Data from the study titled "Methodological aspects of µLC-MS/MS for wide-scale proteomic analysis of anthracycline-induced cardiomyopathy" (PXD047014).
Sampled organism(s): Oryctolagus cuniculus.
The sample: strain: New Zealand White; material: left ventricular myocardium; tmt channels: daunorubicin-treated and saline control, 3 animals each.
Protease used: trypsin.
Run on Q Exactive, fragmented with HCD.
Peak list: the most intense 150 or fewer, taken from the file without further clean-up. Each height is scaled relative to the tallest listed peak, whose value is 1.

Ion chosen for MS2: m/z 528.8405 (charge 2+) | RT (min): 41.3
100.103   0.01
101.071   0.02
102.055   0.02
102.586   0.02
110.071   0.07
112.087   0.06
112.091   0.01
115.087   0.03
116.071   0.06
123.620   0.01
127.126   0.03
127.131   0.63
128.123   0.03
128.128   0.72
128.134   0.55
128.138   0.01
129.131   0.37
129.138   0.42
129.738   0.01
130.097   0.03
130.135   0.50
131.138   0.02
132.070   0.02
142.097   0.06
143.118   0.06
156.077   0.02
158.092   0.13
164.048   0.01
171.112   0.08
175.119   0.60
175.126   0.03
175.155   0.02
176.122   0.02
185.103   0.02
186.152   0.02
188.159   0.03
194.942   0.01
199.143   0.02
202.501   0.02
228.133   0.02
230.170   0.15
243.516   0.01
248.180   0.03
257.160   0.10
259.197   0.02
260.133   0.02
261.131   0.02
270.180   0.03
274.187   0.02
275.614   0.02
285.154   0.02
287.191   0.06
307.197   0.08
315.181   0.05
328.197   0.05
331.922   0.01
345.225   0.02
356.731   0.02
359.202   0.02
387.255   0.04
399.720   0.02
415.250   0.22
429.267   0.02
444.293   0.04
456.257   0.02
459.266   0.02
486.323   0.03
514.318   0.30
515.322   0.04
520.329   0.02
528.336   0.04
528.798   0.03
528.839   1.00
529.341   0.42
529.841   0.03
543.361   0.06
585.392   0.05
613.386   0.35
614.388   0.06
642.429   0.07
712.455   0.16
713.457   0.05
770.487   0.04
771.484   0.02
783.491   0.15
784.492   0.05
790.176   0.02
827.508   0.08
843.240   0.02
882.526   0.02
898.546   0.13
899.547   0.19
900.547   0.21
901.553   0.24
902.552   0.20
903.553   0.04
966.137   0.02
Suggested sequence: [TMT6plex]-GQVVVAVR
Match confidence: 99%
Other possibilities: none
Elemental formula: C44[13C]4H86N13[15N]O12
Calculated monoisotopic mass: 1055.6654 Da
Mass error: +1.0 ppm
Intensity explained: 79%
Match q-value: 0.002
Protein: Dermatopontin (DPT, G1SNC7)
Assignments: 101.071 -> imm(Q); 112.087 -> imm(R-NH3); 127.126 -> reporter; 127.131 -> reporter; 128.123 -> reporter; 128.128 -> reporter; 128.134 -> reporter; 128.138 -> reporter; 129.131 -> reporter; 129.138 -> reporter; 130.135 -> reporter; 131.138 -> reporter; 143.118 -> int VA-CO; 158.092 -> y_1-NH3; 171.112 -> int VA; 175.119 -> y_1; 176.122 -> y_1 13C; 199.143 -> int VV; 228.133 -> int QV; 230.170 -> tag ion; 257.160 -> y_2-NH3; 259.197 -> a_1; 270.180 -> int VVA; 274.187 -> y_2; 287.191 -> b_1; 328.197 -> y_3-NH3; 345.225 -> y_3; 387.255 -> a_2; 415.250 -> b_2; 444.293 -> y_4; 486.323 -> a_3; 514.318 -> b_3; 515.322 -> b_3 13C; 520.329 -> p-NH3++; 528.839 -> p++; 529.341 -> p++ 13C; 529.841 -> p++ 13C2; 543.361 -> y_5; 585.392 -> a_4; 613.386 -> b_4; 614.388 -> b_4 13C; 642.429 -> y_6; 712.455 -> b_5; 713.457 -> b_5 13C; 770.487 -> y_7; 771.484 -> y_7 13C; 783.491 -> b_6; 784.492 -> b_6 13C